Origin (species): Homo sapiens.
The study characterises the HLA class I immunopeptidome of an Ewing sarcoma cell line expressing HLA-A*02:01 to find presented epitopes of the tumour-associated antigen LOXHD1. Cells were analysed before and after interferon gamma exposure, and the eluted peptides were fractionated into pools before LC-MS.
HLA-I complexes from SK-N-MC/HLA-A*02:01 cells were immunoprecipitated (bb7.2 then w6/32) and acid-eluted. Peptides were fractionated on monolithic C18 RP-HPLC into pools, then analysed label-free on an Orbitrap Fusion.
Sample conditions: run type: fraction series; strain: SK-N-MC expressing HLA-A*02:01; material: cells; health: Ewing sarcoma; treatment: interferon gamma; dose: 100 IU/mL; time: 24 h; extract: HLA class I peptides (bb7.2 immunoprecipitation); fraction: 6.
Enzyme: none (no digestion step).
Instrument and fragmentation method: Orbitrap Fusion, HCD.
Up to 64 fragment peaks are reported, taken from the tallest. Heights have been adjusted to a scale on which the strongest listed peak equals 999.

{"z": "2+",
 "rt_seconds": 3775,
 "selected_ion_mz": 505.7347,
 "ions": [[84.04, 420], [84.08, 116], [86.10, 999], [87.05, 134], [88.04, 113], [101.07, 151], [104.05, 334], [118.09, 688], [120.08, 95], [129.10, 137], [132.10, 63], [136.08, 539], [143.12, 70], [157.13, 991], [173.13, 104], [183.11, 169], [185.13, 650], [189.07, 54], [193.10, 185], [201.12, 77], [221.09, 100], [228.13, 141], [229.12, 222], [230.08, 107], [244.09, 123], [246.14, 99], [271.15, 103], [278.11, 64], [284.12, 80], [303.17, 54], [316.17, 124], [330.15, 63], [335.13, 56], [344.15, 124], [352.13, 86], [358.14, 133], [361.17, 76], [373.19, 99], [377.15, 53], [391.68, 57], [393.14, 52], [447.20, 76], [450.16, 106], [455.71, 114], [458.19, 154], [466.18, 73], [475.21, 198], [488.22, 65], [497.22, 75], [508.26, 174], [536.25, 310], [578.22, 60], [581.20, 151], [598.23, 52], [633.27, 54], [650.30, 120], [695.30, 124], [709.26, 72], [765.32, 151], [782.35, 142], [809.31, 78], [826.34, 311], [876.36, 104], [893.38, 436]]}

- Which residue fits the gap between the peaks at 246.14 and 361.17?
  They sit 115.03 apart, and that matches aspartate (D) (residue mass 115.03).

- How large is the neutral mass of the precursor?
  Neutral mass: 1009.455 Da; formula: (m/z − 1.00728) × 2.

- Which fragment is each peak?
  118.09 -> y1 +V, 246.14 -> y2 +Q, 361.17 -> y3 +D, 475.21 -> y4 +N, 695.30 -> y6 +GY, 826.34 -> y7 +M, 185.13 -> b2 +AL, 316.17 -> b3 +M, 373.19 -> b4 +G, 536.25 -> b5 +Y, 650.30 -> b6 +N, 765.32 -> b7 +D, 893.38 -> b8 +Q, 228.13 -> y2-H2O, 229.12 -> y2-NH3, 344.15 -> y3-NH3, 458.19 -> y4-NH3, 809.31 -> y7-NH3, 633.27 -> b6-NH3, 876.36 -> b8-NH3, 157.13 -> a2, 508.26 -> a5, 497.22 -> precursor-NH3(2+), 189.07 -> int MG, 193.10 -> int GY-CO, 221.09 -> int GY, 230.08 -> int ND, 244.09 -> int DQ, 278.11 -> int YN, 335.13 -> int GYN, 352.13 -> int MGY, 358.14 -> int NDQ, 393.14 -> int YND, 450.16 -> int GYND, 466.18 -> int MGYN, 84.04 -> imm. Q-NH3, 86.10 -> imm. L/I, 87.05 -> imm. N, 88.04 -> imm. D, 101.07 -> imm. Q, 104.05 -> imm. M, 136.08 -> imm. Y

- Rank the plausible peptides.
  ALMGYNDQV
Assignment confidence: very strong

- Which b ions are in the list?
  b2, b3, b4, b5, b6, b7 and b8.